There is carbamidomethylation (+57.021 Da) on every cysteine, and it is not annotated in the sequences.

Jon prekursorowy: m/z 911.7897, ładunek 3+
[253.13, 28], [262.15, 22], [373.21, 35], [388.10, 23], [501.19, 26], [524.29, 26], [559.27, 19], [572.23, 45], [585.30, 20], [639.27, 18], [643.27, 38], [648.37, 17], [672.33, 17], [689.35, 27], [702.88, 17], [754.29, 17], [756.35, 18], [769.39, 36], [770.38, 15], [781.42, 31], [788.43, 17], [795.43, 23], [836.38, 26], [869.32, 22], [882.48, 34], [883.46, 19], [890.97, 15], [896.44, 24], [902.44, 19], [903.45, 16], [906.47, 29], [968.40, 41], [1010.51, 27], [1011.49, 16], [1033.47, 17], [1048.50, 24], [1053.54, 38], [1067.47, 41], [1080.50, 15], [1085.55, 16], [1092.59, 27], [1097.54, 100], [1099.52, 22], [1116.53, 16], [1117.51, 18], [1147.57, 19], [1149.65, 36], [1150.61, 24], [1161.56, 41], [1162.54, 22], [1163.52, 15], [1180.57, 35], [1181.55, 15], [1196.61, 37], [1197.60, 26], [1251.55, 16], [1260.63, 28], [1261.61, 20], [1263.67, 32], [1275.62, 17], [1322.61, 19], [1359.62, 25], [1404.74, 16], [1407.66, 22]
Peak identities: y2 = 262.15, y4 = 524.29, y7 = 781.42, y8 = 896.44, y9 = 1010.51, y10 = 1097.54, y11 = 1196.61, b7 = 689.35, b8 = 788.43, y10-NH3 = 1080.50, b7-NH3 = 672.33
ID: SGLGFNIVGGTDQQYVSNDSGIYVSR 90%
Calculated monoisotopic mass: 2732.3042 Da; Error: +15.8 ppm; Matched intensity: 21%; Bond coverage: 9 of 25; Source protein: Synaptojanin-2-binding protein (SYNJ2BP, P57105); Cleavage: one end was not made by the enzyme; Stretches of unproven order: S1-I7, G9-Y15, S20-I22, Y23-V24, S25-R26

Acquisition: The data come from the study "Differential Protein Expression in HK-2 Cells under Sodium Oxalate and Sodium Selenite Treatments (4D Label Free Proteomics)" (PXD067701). The biological material was derived from Homo sapiens. Conditions of this sample: strain: HK-2; material: cells. Proteolysis: trypsin. Spectra were recorded on Q Exactive using HCD fragmentation.